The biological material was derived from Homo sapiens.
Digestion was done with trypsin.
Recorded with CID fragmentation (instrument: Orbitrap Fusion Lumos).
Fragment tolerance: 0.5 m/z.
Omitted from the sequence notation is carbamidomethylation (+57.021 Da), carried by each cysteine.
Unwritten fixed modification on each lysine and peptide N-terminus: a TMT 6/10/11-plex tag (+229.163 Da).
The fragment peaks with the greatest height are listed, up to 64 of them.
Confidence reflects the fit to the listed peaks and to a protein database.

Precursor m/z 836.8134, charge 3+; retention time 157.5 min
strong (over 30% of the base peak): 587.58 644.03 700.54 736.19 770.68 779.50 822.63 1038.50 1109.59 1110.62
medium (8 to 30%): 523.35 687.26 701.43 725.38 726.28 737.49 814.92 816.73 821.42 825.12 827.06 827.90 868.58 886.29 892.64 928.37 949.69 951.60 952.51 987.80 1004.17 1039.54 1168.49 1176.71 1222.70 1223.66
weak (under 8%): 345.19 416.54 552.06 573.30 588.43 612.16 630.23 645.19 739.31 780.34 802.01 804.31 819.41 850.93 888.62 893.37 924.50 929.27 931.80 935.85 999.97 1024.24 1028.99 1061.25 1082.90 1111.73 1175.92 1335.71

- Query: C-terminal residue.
  Arginine (R).

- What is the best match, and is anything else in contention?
  DKELTGALIASLINCYIR (99%)

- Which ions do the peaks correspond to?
  345.19 = b1, 523.35 = b5++, 552.06 = b6++, 587.58 = b7++, 612.16 = y10++, 644.03 = b8++, 700.54 = b9++, 725.38 = y5, 726.28 = y5 isotope, 736.19 = b10++, 770.68 = b11-H2O++, 779.50 = b11++, 821.42 = y6-NH3, 827.06 = b12-H2O++, 892.64 = b13++, 949.69 = b14++, 951.60 = y7, 952.51 = y7 isotope, 1038.50 = y8, 1039.54 = y8 isotope, 1082.90 = y17++, 1109.59 = y9, 1110.62 = y9 isotope, 1222.70 = y10, 1223.66 = y10 isotope, 1335.71 = y11